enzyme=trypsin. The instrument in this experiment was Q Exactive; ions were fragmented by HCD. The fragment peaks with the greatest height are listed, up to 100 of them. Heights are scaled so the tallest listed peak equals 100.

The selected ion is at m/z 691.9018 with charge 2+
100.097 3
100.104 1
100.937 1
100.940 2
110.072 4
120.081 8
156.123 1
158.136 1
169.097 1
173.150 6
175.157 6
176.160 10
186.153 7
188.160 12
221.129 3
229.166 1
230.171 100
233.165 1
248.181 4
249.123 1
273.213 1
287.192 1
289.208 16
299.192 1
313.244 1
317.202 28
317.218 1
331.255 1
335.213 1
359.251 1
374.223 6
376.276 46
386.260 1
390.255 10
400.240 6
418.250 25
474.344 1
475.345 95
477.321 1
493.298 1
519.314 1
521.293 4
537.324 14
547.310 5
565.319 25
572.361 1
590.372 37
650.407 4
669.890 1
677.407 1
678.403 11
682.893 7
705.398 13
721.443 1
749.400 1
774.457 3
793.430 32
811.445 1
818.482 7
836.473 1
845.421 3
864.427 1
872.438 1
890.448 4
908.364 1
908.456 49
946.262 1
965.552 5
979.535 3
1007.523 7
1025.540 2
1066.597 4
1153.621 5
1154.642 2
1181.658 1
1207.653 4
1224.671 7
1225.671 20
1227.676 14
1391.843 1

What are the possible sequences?
(+229.16)-STFLDDVK(+229.16)
Est. probability: 0.99

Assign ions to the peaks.
120.081 = imm(F); 221.129 = int. TF-28; 230.171 = intact tag; 249.123 = int. TF; 289.208 = a1; 317.202 = b1; 359.251 = y1-17; 376.276 = y1; 390.255 = a2; 400.240 = b2-18; 418.250 = b2; 475.345 = y2; 537.324 = a3; 547.310 = b3-18; 565.319 = b3; 572.361 = y3-18; 590.372 = y3; 650.407 = a4; 678.403 = b4; 682.893 = precursor-18^2; 705.398 = y4; 793.430 = b5; 818.482 = y5; 890.448 = b6-18; 908.456 = b6; 965.552 = y6; 979.535 = a7; 1007.523 = b7; 1066.597 = y7

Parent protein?
Complement component C9 (C9, P06683), residues 315 to 322.

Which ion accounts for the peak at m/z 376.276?
At m/z 376.276 the ion is y1, which denotes the last residue (K), charge 1+.

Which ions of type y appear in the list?
y1, y2, y3, y4, y5, y6 and y7.